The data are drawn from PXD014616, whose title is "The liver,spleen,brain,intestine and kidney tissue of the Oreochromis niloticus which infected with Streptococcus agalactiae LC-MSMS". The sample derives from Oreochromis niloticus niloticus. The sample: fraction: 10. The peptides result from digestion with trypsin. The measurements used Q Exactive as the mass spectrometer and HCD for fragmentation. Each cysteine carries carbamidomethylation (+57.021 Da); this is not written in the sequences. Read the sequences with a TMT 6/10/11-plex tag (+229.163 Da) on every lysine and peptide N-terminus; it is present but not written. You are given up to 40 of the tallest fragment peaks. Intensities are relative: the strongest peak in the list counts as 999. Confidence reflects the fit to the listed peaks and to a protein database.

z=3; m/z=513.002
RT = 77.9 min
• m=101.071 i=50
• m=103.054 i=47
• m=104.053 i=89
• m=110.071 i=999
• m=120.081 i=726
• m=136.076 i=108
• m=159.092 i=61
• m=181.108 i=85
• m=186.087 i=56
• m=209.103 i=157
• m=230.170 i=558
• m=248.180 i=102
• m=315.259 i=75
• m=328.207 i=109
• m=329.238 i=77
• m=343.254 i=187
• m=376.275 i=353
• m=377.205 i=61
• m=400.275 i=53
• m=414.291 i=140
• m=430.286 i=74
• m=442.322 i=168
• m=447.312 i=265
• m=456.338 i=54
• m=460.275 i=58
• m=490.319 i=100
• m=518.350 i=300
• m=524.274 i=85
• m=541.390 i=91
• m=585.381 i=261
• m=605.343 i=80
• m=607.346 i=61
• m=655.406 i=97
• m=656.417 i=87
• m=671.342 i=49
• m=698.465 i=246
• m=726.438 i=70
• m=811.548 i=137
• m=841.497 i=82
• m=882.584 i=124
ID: LLELLAHAAK
Confidence: 0.99
PTMs: only the fixed ones | Formula: C66[13C]8H127N15[15N]2O17 | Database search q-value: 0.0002 | Taxon: Oreochromis niloticus | Residues whose order the peaks leave open: none
Peak assignments: {"imm(H)": 110.071, "tag ion": 230.170, "y1": 376.275, "y3": 518.350, "y2": 447.312, "b3": 585.381, "b4": 698.465, "b1": 343.254, "AH internal": 209.103, "b5": 811.548, "b6": 882.584, "y4^2+": 328.207, "y4": 655.406, "AH-CO internal": 181.108, "a1": 315.259, "y2-NH3": 430.286, "b2": 456.338}